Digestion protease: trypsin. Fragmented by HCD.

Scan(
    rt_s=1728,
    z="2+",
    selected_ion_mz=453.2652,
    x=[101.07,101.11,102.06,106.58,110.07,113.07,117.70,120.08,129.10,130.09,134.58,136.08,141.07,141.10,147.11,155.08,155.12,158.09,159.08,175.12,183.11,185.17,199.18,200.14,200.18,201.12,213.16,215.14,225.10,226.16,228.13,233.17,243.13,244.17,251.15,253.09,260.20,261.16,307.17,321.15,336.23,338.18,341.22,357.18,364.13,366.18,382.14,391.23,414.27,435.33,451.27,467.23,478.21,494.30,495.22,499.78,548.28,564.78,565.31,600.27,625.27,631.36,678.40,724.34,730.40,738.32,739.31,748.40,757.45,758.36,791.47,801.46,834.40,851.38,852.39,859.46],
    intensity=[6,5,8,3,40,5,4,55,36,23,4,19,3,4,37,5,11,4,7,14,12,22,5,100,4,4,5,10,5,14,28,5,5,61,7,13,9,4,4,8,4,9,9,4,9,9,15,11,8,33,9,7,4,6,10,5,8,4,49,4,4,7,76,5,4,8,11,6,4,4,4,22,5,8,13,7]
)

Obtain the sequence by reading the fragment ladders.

Converting the precursor at m/z 453.2652 (2+) to neutral mass gives 904.516 Da.

From the C-terminus, the y series, with water plus one proton (19.018) as its origin:
y1 175.12: +156.10 = R
y2 338.18: +163.06 = Y
y3 451.27: +113.09 = L/I
y4 565.31: +114.04 = N
y5 678.40: +113.09 = L/I
y6 791.47: +113.07 = L/I
Last y -> MH+ (whole peptide): 114.05 = N

b ions, from the N-terminus, starting at a proton (1.007):
b2 228.13: +227.12 = a gap that fits A + R, or L/I + N, or Q + V (order open)
b3 341.22: +113.09 = L/I

The match is NLINLYR (calculated mass 904.513 Da). The ladders do not distinguish L from I.

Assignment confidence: confident, 99%
Fragment assignments:
| m/z | ion |
|---|---|
| 136.08 | imm. Y |
| 158.09 | y1-NH3 |
| 175.12 | y1 |
| 200.14 | a2 |
| 228.13 | b2 |
| 321.15 | y2-NH3 |
| 338.18 | y2 |
| 341.22 | b3 |
| 451.27 | y3 |
| 548.28 | y4-NH3 |
| 565.31 | y4 |
| 678.40 | y5 |
| 791.47 | y6 |